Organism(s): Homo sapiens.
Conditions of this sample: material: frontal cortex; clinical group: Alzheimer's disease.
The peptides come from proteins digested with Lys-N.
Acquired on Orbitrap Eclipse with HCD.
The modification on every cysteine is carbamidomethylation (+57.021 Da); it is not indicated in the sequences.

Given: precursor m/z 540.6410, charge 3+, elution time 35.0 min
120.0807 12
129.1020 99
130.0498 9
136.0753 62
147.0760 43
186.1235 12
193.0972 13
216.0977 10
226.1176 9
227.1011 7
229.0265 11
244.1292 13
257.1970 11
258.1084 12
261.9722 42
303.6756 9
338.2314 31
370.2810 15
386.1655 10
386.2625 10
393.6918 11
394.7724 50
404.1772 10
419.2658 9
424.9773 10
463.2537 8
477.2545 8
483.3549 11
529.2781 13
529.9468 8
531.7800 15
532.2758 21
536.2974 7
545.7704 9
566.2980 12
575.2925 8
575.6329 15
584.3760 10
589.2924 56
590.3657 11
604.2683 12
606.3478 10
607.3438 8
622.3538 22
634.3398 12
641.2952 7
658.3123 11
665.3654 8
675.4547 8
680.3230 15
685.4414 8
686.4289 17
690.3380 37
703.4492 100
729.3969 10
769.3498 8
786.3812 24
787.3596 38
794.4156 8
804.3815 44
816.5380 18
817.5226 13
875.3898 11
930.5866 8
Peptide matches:
1. KKILGYINTGKQEGA 99%
Modifications: none
Chemical formula: C72H122N20O22
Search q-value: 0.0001
Protein's organism: Homo sapiens
Fragment matches:
b2++: 129.10
imm(Y): 136.08
y2+: 147.08
internal GK: 186.12
internal NT: 216.10
b2+: 257.20
y3-H2O+: 258.11
b3+: 370.28
y4-H2O+: 386.17
y8-H2O++: 393.69
y4+: 404.18
y5+: 532.28
y6+: 589.29
a6+: 675.45
b6-H2O+: 685.44
b6-NH3+: 686.43
y7+: 690.34
b6+: 703.45
y8-H2O+: 786.38
y8-NH3+: 787.36
y8+: 804.38
b7+: 816.54